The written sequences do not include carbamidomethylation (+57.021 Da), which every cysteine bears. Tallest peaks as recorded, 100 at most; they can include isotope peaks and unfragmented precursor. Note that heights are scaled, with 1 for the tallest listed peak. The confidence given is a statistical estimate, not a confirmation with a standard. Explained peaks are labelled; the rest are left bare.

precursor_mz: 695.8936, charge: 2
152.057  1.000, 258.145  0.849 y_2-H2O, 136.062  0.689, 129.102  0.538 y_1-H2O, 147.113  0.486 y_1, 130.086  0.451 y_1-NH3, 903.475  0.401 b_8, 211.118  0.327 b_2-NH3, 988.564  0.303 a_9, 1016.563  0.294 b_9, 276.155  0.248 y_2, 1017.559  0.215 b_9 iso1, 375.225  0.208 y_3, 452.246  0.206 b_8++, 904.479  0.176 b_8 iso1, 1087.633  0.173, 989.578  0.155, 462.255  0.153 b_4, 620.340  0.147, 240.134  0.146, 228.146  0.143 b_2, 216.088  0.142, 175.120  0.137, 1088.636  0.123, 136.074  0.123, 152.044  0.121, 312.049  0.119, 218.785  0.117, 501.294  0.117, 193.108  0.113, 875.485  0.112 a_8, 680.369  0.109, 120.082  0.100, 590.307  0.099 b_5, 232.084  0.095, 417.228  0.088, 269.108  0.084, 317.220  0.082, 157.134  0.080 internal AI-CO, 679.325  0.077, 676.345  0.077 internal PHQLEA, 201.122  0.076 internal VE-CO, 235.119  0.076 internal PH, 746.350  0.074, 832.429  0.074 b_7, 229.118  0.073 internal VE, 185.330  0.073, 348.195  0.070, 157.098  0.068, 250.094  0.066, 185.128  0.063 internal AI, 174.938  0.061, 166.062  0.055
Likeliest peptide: ARPHQLEAIVEK (confidence 99%)
Formula: C61H103N19O18
Monoisotopic mass: 1389.7728 Da
Intensity explained: 56%
Bond coverage: 8 of 11
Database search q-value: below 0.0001
Organism: Proteus mirabilis
Precursor neutral mass: 1389.773 Da

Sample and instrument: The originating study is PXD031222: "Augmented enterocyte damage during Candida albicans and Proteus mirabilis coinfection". Species listed for the study: Candida albicans and Proteus mirabilis HI4320. Recorded for this sample: strain: HI4320; medium: KBM cell culture medium; treatment: none (unconditioned medium); time: 5 h. The proteins had been digested by trypsin. Data were collected on Q Exactive HF.